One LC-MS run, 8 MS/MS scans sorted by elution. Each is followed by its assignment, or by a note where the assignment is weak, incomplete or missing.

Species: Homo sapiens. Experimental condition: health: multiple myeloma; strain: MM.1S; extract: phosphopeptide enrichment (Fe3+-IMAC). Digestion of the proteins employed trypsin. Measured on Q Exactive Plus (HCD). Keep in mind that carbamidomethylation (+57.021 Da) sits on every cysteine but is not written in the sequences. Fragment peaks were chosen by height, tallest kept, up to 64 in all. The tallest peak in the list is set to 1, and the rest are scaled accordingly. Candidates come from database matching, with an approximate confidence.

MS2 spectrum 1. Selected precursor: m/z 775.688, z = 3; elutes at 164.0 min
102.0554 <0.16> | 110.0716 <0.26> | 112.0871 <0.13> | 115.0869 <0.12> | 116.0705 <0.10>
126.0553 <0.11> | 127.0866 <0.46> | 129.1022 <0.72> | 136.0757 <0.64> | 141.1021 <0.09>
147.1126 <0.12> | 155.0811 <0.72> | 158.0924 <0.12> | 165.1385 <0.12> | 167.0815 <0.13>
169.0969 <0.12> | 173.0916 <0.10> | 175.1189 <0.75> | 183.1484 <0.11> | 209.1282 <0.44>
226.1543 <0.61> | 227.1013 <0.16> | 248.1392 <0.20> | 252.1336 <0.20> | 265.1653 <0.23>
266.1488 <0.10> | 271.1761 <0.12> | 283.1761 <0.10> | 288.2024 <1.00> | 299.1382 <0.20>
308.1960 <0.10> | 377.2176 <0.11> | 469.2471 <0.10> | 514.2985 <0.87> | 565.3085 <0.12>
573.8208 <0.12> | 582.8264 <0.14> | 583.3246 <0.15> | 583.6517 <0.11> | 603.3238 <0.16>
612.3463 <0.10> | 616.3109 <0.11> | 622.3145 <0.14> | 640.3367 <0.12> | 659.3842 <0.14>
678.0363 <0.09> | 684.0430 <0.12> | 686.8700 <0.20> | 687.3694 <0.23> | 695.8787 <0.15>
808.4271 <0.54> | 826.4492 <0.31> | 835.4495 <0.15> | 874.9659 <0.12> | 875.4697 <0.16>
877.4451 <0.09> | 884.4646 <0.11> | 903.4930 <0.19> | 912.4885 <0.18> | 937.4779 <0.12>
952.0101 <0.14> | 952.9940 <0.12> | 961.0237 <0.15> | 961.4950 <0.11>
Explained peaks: no ion series assigned
Candidate: unassigned

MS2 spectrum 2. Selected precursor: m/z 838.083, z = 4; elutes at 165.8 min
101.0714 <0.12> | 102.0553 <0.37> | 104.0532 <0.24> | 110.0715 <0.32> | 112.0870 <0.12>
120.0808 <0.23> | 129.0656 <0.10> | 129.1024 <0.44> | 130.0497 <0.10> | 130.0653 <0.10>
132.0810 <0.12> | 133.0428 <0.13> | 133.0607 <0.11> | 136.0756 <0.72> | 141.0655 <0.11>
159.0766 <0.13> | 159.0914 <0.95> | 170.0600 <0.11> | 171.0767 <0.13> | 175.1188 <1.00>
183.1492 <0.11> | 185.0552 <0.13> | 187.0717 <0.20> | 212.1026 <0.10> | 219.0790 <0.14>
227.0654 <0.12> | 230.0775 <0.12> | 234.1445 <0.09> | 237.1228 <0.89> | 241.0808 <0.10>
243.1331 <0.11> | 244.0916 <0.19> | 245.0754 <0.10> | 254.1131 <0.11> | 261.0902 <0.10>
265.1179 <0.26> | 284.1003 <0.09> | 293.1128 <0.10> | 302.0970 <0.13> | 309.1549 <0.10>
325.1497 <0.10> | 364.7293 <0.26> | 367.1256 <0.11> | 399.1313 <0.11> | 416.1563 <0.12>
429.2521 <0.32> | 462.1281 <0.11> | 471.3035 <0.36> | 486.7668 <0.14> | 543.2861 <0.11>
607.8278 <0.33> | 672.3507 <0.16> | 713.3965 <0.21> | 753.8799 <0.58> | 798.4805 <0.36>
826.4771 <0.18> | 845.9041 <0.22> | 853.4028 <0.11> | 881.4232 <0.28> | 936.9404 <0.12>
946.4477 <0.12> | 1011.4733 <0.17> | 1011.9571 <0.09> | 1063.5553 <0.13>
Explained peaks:
y1 +R: 175.1188
y4 +PAK: 471.3035
y6(2+) +TR: 364.7293
y7(2+) +E: 429.2521
y8(2+) +D: 486.7668
y10(2+) +LE: 607.8278
y11(2+) +E: 672.3507
y12(2+) +Y: 753.8799
b2 +TY: 265.1179
y14-H3PO4(2+): 845.9041
y15-H3PO4(2+): 881.4232
y17-H3PO4(2+): 1011.4733
a2: 237.1228
int(GE-CO): 159.0766
int(GE): 187.0717
int(ED-H2O): 227.0654
int(ND): 230.0775
int(EL): 243.1331
int(ED): 245.0754
int(ME): 261.0902
int(YE): 293.1128
int(GED): 302.0970
int(WND): 416.1563
int(CGED): 462.1281
immonium E: 102.0553
immonium M: 104.0532
immonium R-NH3: 112.0870
immonium C(cam): 133.0428
immonium Y: 136.0756
immonium W: 159.0914
Candidate: TYWNDSCGEDMEAS[Phospho]DYELEDETRPAKR at M+2 - fairly high, 90%

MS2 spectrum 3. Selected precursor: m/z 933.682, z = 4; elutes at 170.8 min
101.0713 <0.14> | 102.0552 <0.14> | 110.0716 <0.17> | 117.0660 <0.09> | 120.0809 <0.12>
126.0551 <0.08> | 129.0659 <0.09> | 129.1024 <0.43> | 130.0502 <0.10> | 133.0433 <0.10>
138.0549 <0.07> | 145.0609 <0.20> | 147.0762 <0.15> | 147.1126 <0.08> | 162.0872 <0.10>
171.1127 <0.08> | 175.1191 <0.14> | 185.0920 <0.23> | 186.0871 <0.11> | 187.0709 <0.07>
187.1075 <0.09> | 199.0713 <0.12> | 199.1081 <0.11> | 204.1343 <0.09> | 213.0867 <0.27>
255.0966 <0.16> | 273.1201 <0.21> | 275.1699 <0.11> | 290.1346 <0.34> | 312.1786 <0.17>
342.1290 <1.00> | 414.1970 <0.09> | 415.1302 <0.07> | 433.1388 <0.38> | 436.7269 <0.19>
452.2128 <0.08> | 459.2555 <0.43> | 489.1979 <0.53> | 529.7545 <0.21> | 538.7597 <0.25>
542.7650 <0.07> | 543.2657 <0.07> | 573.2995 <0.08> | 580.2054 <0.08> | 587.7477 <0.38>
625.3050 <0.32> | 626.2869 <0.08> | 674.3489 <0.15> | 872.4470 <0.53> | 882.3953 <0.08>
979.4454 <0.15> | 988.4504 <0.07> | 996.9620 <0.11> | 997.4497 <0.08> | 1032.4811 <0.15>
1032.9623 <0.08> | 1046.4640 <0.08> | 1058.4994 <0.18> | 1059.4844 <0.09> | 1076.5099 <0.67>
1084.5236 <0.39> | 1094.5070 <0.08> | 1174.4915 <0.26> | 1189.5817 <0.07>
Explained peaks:
y1 +K: 147.1126
y2 +G: 204.1343
y3 +A: 275.1699
y5 +PS: 459.2555
y6 +N: 573.2995
y7 +T: 674.3489
y9 +PT: 872.4470
y9(2+): 436.7269
y11 +PD: 1084.5236
y11(2+): 542.7650
y1-H2O: 129.1024
y2-NH3: 187.1075
b18-H3PO4(2+): 996.9620
b19-H3PO4(2+): 1032.4811
int(SGQ): 273.1201
int(PTTN): 414.1970
immonium Q: 101.0713
immonium E: 102.0552
y11(2+) 13C: 543.2657
Candidate: KYT[Phospho]LENKEEGSLSDTEADAVSGQLPDPTTNPSAGK at M+2 - very low, 30% or KYTLENKEEGS[Phospho]LSDTEADAVSGQLPDPTTNPSAGK at M+2 - very low, 25% or KYTLENKEEGSLS[Phospho]DTEADAVSGQLPDPTTNPSAGK at M+2 - very low, 20% or KY[Phospho]TLENKEEGSLSDTEADAVSGQLPDPTTNPSAGK at M+2 - very low, 10% or something unlisted - very low, 15%

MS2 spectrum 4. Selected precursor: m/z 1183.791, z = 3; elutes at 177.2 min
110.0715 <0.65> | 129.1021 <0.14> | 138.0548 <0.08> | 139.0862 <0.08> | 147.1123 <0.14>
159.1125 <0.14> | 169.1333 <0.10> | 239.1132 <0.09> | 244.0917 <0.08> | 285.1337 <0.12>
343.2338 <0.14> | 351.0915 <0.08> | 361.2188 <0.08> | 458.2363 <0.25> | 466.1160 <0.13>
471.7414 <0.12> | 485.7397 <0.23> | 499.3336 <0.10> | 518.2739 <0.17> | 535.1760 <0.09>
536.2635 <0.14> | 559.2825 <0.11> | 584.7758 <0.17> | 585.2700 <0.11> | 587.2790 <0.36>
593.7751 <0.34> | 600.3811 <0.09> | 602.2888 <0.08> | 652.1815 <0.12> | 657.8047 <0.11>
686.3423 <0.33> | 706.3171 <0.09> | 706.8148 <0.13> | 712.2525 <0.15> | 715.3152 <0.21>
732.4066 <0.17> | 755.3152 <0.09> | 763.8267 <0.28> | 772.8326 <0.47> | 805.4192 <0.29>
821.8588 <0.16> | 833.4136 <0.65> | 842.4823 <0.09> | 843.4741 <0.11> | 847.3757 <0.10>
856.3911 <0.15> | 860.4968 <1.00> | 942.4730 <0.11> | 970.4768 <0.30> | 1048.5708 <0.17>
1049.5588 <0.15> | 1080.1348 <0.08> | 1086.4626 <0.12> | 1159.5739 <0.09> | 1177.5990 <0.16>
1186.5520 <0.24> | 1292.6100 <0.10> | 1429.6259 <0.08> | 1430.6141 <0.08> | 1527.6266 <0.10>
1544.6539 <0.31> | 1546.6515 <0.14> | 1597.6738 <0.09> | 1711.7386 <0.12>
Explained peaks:
y1 +K: 147.1123
y3 +PV: 343.2338
y4 +R: 499.3336
y5 +T: 600.3811
y7 +PY: 860.4968
y9 +GM: 1048.5708
y10 +E: 1177.5990
y11 +D: 1292.6100
b4: 458.2363
b5 +E: 587.2790
b6 +V: 686.3423
b7 +F: 833.4136
b8 +H: 970.4768
b8(2+): 485.7397
b9(2+) +T: 536.2635
b10 +D: 1186.5520
b10(2+): 593.7751
b11(2+) +Q: 657.8047
b12 +D: 1429.6259
b12(2+): 715.3152
b13 +D: 1544.6539
b13(2+): 772.8326
y1-H2O: 129.1021
y7-H2O: 842.4823
y7-NH3: 843.4741
b5-H2O(2+): 285.1337
b10-H2O(2+): 584.7758
b10-NH3(2+): 585.2700
b12-H2O(2+): 706.3171
b12-NH3(2+): 706.8148
b13-NH3: 1527.6266
b13-H2O(2+): 763.8267
a2: 159.1125
a5: 559.2825
a7: 805.4192
a8: 942.4730
int(HT): 239.1132
int(DQ): 244.0917
int(PYTR): 518.2739
immonium H: 110.0715
Candidate: SVRDEVFHTDQDDPS[Phospho]S[Phospho]S[Phospho]DDEGMPYTRPVK - fairly high, 95%

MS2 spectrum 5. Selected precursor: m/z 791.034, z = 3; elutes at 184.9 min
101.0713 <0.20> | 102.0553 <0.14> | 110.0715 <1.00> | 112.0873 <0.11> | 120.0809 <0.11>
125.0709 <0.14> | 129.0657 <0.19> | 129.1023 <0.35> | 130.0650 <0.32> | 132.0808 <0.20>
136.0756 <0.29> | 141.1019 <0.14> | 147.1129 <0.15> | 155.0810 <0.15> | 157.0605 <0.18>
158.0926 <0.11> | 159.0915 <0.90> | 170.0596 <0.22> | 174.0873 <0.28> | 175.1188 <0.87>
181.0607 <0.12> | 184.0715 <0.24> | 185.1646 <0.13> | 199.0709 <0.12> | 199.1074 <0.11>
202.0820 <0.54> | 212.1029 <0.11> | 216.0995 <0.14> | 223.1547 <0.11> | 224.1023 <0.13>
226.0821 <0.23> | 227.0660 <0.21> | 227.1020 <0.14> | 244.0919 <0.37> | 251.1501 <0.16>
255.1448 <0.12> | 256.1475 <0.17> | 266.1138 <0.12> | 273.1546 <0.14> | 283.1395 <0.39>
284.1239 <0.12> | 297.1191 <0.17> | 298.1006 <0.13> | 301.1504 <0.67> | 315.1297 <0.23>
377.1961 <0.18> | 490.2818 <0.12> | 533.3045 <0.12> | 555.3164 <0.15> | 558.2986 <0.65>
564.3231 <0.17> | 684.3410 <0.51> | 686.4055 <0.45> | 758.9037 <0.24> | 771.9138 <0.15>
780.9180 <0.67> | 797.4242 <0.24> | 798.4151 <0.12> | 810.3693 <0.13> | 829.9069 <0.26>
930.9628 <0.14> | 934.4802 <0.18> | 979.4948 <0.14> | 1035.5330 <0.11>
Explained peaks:
y1 +R: 175.1188
y5: 558.2986
b2 +QD: 244.0919
b3 +A: 315.1297
y1-NH3: 158.0926
y7-H3PO4: 684.3410
y8-H3PO4: 797.4242
y9-H3PO4: 934.4802
y10-H3PO4: 1035.5330
y18-H3PO4(2+): 930.9628
y19-H3PO4(2+): 979.4948
b2-H2O: 226.0821
b2-NH3: 227.0660
b3-H2O: 297.1191
b3-NH3: 298.1006
a1: 101.0713
a2: 216.0995
int(GSG-H2O): 184.0715
int(GSG): 202.0820
int(HL-CO): 223.1547
int(HL): 251.1501
int(DAP): 284.1239
int(GSGV): 301.1504
immonium E: 102.0553
immonium H: 110.0715
immonium R-NH3: 112.0873
immonium W: 159.0915
Candidate: QDAPPWGSGVELTHLGS[Phospho]PSAQR at M+1 - fairly high, 90%

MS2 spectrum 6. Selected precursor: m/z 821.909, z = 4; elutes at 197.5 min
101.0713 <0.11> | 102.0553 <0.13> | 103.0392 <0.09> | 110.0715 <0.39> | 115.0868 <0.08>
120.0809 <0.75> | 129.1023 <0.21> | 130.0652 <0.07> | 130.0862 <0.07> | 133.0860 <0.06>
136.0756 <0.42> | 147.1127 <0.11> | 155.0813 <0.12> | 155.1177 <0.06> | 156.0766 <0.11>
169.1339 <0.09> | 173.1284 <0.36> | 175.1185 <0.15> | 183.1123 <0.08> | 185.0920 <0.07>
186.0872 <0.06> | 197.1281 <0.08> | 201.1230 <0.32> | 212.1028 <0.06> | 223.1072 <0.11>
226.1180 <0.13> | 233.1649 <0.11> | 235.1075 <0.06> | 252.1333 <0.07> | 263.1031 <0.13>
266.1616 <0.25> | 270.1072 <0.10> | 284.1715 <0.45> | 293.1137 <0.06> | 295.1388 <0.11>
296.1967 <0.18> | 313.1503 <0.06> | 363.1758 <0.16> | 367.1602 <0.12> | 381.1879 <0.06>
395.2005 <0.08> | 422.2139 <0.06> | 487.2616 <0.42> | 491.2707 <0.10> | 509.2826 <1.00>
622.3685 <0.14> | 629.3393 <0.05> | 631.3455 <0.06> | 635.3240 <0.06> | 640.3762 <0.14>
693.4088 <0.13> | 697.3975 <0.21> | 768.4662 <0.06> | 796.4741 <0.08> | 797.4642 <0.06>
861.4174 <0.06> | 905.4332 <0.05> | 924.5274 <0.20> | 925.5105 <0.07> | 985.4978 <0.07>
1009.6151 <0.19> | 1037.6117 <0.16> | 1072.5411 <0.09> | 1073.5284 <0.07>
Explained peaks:
y1 +R: 175.1185
y5: 487.2616
b6: 640.3762
b7 +G: 697.3975
b8 +V: 796.4741
b9 +Q: 924.5274
b10 +L: 1037.6117
b2-NH3(2+): 120.0809
b6-H2O: 622.3685
a8: 768.4662
a10: 1009.6151
int(PGG): 212.1028
int(PPG): 252.1333
int(PGD): 270.1072
int(TPGG): 313.1503
int(PPGD): 367.1602
immonium Q: 101.0713
immonium Y: 136.0756
Candidate: RVVLGDGVQLPPGDYSTTPGGTLFS[Phospho]TTPGGTR at M+1 - very low, 25% or RVVLGDGVQLPPGDYSTTPGGTLFSTT[Phospho]PGGTR at M+1 - very low, 25% or RVVLGDGVQLPPGDYSTTPGGTLFST[Phospho]TPGGTR at M+1 - very low, 15% or RVVLGDGVQLPPGDY[Phospho]STTPGGTLFSTTPGGTR at M+1 - very low, 10% or something unlisted - very low, 25%

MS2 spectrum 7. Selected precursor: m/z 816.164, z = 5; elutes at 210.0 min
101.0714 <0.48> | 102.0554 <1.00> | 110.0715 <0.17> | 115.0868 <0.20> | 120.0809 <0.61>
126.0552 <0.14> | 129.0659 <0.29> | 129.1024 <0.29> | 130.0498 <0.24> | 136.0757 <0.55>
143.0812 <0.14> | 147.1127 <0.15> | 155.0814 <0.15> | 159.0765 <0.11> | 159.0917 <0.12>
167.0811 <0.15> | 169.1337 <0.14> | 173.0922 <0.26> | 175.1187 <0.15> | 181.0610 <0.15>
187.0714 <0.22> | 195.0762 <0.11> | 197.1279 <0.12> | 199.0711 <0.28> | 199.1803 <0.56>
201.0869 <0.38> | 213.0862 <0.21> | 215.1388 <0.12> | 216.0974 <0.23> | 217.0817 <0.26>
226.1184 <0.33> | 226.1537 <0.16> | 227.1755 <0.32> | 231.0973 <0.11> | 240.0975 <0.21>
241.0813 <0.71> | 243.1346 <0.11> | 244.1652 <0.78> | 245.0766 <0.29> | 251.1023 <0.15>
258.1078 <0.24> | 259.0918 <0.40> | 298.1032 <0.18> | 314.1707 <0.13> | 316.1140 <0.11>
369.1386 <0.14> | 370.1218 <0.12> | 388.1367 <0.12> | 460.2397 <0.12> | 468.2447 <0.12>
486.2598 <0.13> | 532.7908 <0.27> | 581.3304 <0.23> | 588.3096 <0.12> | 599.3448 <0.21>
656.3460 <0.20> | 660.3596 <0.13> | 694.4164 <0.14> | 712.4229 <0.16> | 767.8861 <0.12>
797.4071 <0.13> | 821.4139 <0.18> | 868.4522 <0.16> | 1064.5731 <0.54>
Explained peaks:
y1 +K: 147.1127
y2 +P: 244.1652
y4 +SE: 460.2397
y6 +TV: 660.3596
y7 +H: 797.4071
y8 +A: 868.4522
y10 +PV: 1064.5731
y10(2+): 532.7908
b2 +LL: 227.1755
b6: 599.3448
b7 +L: 712.4229
y1-H2O: 129.1024
y2-H2O: 226.1537
y11-H2O(2+): 588.3096
b6-H2O: 581.3304
b7-H2O: 694.4164
a2: 199.1803
int(EGA-H2O): 240.0975
int(EGA): 258.1078
int(EEG-H2O): 298.1032
int(AEL): 314.1707
int(EEG): 316.1140
immonium Q: 101.0714
immonium E: 102.0554
immonium H: 110.0715
immonium Y: 136.0757
Candidate: LLTAAELLLDYDTGS[Phospho]EEAEEGAES[Phospho]SQEPVAHTVSEPK at M+1 - very low, 20% or LLTAAELLLDYDTGS[Phospho]EEAEEGAESS[Phospho]QEPVAHTVSEPK at M+1 - very low, 15% or LLTAAELLLDYDTGSEEAEEGAES[Phospho]S[Phospho]QEPVAHTVSEPK at M+1 - very low, 10% or LLTAAELLLDYDT[Phospho]GSEEAEEGAES[Phospho]SQEPVAHTVSEPK at M+1 - very low, 10% or something unlisted - low, 45%

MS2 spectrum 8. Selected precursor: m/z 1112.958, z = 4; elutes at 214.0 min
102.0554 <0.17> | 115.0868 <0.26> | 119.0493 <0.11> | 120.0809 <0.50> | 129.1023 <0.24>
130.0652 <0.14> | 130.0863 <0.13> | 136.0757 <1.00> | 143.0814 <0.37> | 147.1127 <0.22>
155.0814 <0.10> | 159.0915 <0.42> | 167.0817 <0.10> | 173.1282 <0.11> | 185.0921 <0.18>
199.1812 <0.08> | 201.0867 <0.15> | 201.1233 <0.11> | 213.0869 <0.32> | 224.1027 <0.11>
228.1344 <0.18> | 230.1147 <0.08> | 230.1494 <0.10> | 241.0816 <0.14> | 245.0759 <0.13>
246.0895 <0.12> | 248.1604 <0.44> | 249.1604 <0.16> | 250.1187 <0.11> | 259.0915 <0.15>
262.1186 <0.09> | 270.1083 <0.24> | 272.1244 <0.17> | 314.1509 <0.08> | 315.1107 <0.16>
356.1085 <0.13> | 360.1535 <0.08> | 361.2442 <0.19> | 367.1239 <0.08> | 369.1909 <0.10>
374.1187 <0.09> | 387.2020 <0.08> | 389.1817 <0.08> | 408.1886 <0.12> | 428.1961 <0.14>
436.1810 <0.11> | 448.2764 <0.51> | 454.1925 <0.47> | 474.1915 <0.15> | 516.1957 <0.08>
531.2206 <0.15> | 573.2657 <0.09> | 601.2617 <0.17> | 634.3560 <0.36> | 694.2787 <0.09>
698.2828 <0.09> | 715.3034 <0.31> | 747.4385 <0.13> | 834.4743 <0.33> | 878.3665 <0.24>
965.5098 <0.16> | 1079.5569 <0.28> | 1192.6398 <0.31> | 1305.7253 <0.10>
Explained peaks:
y1 +K: 147.1127
y2 +T: 248.1604
y3 +L: 361.2442
y4 +S: 448.2764
y5 +W: 634.3560
y6 +L: 747.4385
y7 +S: 834.4743
y8 +M: 965.5098
y9 +N: 1079.5569
y10 +L: 1192.6398
y11 +I: 1305.7253
b2 +AA: 143.0814
b3 +E: 272.1244
b5 +ED: 516.1957
y1-H2O: 129.1023
y1-NH3: 130.0863
y2-H2O: 230.1494
a2: 115.0868
int(GP): 155.0814
int(PS-H2O): 167.0817
int(SL-CO): 173.1282
int(PS): 185.0921
int(AE): 201.0867
int(SL): 201.1233
int(PD): 213.0869
int(LN): 228.1344
int(TQ): 230.1147
int(EE-H2O): 241.0816
int(ED): 245.0759
int(NM): 246.0895
int(EE): 259.0915
int(FN): 262.1186
int(GPD): 270.1083
int(EED-H2O): 356.1085
int(PDF): 360.1535
int(SLW-H2O): 369.1909
int(EED): 374.1187
int(SLW): 387.2020
int(PSGPD): 454.1925
int(PSGPDF): 601.2617
immonium E: 102.0554
immonium F: 120.0809
immonium Y: 136.0757
immonium W: 159.0915
Candidate: AAEEDETQNQHDDS[Phospho]SSDSGT[Phospho]PSGPDFNYILNMSLWSLTK at M+2 - very low, 5% or AAEEDET[Phospho]QNQHDDSSSDSGT[Phospho]PSGPDFNYILNMSLWSLTK at M+2 - very low, 5% or AAEEDETQNQHDDSS[Phospho]SDSGT[Phospho]PSGPDFNYILNMSLWSLTK at M+2 - very low, 5% or AAEEDETQNQHDDSSS[Phospho]DSGT[Phospho]PSGPDFNYILNMSLWSLTK at M+2 - very low, 5% or something unlisted - medium, 80%